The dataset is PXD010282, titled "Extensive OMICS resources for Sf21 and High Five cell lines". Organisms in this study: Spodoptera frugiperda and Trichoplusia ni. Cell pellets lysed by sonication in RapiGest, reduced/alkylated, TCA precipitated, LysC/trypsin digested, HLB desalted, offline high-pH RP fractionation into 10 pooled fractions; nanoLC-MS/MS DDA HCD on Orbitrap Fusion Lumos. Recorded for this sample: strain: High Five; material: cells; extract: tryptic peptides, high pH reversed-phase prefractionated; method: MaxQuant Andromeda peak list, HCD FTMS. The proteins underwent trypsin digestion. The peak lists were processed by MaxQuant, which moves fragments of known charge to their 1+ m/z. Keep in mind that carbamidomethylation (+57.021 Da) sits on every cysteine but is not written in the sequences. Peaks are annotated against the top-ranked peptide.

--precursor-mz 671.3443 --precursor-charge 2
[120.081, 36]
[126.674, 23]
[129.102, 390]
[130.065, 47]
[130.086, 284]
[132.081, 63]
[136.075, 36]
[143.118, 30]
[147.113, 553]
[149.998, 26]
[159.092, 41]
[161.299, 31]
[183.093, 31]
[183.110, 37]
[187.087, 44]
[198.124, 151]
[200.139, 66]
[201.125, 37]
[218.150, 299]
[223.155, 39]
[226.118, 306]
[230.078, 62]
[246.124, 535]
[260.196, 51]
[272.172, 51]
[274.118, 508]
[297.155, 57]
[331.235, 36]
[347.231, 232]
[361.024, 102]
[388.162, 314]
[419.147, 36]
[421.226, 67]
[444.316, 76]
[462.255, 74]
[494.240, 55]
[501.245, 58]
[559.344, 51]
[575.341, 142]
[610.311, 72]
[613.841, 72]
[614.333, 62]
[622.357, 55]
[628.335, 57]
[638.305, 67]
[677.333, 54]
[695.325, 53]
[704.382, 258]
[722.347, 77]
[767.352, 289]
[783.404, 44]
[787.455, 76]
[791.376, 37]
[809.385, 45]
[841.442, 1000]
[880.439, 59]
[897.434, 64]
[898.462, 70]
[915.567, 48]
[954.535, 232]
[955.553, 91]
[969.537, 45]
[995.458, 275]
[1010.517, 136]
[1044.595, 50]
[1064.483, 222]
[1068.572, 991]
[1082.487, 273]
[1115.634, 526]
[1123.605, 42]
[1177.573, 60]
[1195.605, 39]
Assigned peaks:
147.113	y1+ +K
260.196	y2+ +I
347.231	y3+ +S
462.255	y4+ +D
575.341	y5+ +I
704.382	y6+ +E
841.442	y7+ +H
421.226	y7++
954.535	y8+ +L
1068.572	y9+ +N
274.118	b2+ +SW
388.162	b3+ +N
501.245	b4+ +L
638.305	b5+ +H
767.352	b6+ +E
880.439	b7+ +I
995.458	b8+ +D
1082.487	b9+ +S
129.102	y1-H2O+
130.086	y1-NH3+
1064.483	b9-H2O+
1177.573	b10-H2O+
246.124	a2+
610.311	a5+
201.125	int. SI
494.240	int. NLHE
159.092	immonium W
Sequence: SWNLHEIDSIK
Estimated probability: 99%
Not ruled out: none
Modifications: none
Formula: C60H92N16O19
Calculated mass: 1340.6725 Da
Precursor error: +1.2 ppm
Matched intensity: 67%
Bonds covered: 9 of 10
Residues whose order the peaks leave open: S1-W2